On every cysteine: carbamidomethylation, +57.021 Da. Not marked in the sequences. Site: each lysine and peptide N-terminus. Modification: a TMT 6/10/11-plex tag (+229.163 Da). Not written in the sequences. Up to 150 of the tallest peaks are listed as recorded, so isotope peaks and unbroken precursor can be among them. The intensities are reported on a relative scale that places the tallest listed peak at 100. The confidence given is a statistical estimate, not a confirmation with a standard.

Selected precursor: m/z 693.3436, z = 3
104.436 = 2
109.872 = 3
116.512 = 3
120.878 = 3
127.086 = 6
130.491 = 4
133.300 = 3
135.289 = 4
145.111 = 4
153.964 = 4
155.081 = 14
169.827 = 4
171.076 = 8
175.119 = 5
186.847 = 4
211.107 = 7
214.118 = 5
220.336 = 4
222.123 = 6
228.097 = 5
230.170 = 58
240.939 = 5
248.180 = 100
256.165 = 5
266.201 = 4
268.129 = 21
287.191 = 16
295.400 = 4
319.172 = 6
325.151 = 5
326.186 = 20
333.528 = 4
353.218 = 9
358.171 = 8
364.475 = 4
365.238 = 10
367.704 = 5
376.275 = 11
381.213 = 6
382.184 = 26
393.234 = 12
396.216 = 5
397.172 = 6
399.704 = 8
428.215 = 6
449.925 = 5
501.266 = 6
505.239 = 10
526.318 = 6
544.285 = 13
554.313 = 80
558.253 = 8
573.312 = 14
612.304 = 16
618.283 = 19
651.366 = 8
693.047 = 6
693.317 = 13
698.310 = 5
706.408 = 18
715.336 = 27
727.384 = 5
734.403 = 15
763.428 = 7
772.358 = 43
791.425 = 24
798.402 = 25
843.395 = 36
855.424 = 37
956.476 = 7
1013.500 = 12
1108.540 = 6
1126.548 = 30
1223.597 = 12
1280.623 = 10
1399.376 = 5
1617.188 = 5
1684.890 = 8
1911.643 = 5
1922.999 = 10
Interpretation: GPP(ox)GPM(ox)GPP(ox)GLAGPP(ox)GESGR
Estimated probability: 70%
Observed mass: 2077.009 Da
Peaks accounted for:
- 175.12: y1+
- 319.17: y3+
- 505.24: y5+
- 618.28: y6+
- 715.34: y7+
- 358.17: y7++
- 772.36: y8+
- 843.40: y9+
- 956.48: y10+
- 1013.50: y11+
- 1126.55: y12+
- 1223.60: y13+
- 612.30: y13++
- 1280.62: y14+
- 287.19: b1+
- 554.31: b4+
- 651.37: b5+
- 798.40: b6+
- 855.42: b7+
- 698.31: y7-NH3+
- 1108.54: y12-H2O+
- 734.40: b6-CH4SO+
- 791.43: b7-CH4SO+
- 526.32: a4+
- 127.09: int GP-CO
- 155.08: int GP
- 171.08: int P(ox)G
- 211.11: int PP(ox)
- 268.13: int PP(ox)G
- 325.15: int GPP(ox)G
- 381.21: int PP(ox)GL
- 397.17: int PP(ox)GE
- 230.17: tag ion

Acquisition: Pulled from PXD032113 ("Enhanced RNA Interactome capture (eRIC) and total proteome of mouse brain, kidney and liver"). Species sampled: Mus musculus. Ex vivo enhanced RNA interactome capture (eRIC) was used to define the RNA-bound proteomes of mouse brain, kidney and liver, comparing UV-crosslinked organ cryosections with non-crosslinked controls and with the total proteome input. Experimental condition: strain: C57BL/6J; genotype: wild type. The digestion used trypsin. Spectra were acquired on Orbitrap Fusion Lumos.